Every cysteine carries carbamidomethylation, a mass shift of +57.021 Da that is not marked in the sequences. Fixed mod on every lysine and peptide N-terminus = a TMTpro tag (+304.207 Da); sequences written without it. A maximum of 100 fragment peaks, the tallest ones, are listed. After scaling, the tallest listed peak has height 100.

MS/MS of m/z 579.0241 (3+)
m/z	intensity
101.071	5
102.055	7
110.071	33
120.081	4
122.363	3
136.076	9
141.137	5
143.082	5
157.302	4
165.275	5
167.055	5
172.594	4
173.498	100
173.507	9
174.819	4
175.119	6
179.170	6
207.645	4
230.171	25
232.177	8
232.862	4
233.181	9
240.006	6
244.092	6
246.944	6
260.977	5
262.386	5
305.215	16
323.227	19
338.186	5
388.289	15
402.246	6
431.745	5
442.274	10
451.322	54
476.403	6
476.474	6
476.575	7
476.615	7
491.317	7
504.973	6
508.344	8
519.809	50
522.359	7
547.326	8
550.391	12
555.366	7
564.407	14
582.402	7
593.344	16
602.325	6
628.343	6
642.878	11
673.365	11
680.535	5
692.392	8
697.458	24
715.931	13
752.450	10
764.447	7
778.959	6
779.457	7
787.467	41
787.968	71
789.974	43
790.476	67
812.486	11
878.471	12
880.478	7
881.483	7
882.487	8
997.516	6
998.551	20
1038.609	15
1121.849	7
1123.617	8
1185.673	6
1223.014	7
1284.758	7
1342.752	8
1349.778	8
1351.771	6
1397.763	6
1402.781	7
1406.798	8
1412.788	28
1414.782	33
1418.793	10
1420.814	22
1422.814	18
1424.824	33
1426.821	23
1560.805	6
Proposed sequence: KGEDFVK
Posterior probability: 0.98
Modifications: only the fixed ones | Molecular formula: C61[13C]21H134N12[15N]6O21 | Precursor error: +0.4 ppm | Matched intensity: 20% | Source protein: Malate dehydrogenase, mitochondrial (Mdh2, P08249) | Position in protein: 329-335 | Species: Mus musculus | Neutral mass: 1734.050 Da | Order not shown by the fragments: G2-E3
Marked peaks: 102.055 is imm(E), 120.081 is imm(F), 305.215 is whole tag, 451.322 is y1, 519.809 is b4^2+, 550.391 is y2, 593.344 is b5^2+, 642.878 is b6^2+, 697.458 is y3, 812.486 is y4, 998.551 is y6, 1038.609 is b4, 1185.673 is b5, 1284.758 is b6

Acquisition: The sample was sourced from Mus musculus. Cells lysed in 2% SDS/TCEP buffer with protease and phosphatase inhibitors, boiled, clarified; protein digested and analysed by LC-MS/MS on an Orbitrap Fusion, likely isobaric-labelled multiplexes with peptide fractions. Cleaved with trypsin. Measured on Orbitrap Fusion (HCD).